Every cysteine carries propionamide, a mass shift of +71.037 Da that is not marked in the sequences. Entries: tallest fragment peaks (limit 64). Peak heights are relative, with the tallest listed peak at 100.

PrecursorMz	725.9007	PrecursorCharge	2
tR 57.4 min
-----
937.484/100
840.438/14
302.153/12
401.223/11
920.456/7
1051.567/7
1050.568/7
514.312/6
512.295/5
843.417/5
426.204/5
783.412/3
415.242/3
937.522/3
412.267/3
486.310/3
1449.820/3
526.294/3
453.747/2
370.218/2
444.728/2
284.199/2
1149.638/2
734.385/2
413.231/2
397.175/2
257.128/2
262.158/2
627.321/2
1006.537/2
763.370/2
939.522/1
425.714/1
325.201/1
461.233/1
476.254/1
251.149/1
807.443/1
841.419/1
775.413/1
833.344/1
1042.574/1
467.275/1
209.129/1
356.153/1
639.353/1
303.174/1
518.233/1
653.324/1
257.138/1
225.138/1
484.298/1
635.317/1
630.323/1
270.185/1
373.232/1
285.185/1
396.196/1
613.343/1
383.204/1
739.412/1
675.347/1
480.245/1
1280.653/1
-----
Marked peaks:
y3 +AGR 303.17
y9 937.48
y10 +I 1050.57
y11 +V 1149.64
b3 +GMI 302.15
b4 +V 401.22
b5 +I 514.31
b10 1051.57
y9-17 920.46
a5 486.31
int. IGL 284.20
Top hit: GMIVIGLETHPAGR (90%)
Modifications: none | Chemical formula: C63H107N19O18S | Bond coverage: 5 of 13 | From protein: 5-taurinomethyluridine-[tRNA] synthase subunit MTO1, mitochondrial (MTO1, Q9Y2Z2)

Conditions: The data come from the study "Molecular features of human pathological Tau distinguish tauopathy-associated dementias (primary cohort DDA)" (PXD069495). Source species: Homo sapiens. Sample details: material: cerebral cortex; clinical group: chronic traumatic encephalopathy; extract: sarkosyl-insoluble fraction. enzyme=trypsin. These spectra were measured on timsTOF Pro.